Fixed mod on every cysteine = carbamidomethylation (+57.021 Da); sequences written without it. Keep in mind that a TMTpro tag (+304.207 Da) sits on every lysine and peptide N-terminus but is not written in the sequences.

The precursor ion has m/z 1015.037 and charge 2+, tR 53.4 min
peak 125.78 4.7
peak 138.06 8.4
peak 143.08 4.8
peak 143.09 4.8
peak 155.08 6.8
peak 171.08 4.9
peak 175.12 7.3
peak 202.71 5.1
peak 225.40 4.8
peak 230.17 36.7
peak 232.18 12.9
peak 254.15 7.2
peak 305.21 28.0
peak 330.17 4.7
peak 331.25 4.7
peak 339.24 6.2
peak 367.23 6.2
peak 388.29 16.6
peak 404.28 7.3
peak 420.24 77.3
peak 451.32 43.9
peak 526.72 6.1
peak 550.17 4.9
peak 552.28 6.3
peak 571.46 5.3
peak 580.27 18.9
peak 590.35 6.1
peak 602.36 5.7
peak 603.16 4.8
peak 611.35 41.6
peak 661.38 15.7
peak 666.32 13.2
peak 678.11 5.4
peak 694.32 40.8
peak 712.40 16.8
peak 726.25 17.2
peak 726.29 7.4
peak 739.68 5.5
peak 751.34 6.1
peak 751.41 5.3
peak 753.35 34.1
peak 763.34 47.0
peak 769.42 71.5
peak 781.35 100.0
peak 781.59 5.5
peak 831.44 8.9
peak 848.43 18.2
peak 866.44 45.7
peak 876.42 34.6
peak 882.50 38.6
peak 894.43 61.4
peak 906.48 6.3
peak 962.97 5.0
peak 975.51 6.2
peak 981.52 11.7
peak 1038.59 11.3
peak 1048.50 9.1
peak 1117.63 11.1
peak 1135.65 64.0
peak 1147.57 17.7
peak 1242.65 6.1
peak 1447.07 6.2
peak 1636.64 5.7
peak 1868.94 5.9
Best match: DCNSLPGVLGTCK, 50%; or DCNSIPGVLGTCK, 50%
The sequence fits with Ile and with Leu.
Measured neutral mass: 2028.059 Da
Peak annotations for the leading candidate: 155.08: internal-PG; 254.15: internal-PGV; 305.21: intact tag; 367.23: internal-LPGV; 420.24: b1; 451.32: y1; 552.28: a2; 580.27: b2; 611.35: y2; 666.32: a3; 694.32: b3; 712.40: y3; 751.41: y4-H2O; 753.35: a4; 763.34: b4-H2O; 769.42: y4; 781.35: b4; 866.44: a5; 876.42: b5-H2O; 882.50: y5; 894.43: b5; 1038.59: y7; 1048.50: b7; 1117.63: y8-H2O; 1135.65: y8; 1147.57: b8; 1242.65: b9-H2O

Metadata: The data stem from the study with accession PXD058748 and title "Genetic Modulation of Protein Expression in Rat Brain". Sample species: Rattus norvegicus. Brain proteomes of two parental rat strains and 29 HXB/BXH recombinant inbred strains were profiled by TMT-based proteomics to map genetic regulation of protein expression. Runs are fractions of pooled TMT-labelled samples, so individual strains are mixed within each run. Sample details: material: whole brain. The digesting enzyme was trypsin. The mass spectrometer used was Orbitrap Fusion, with HCD as the fragmentation method.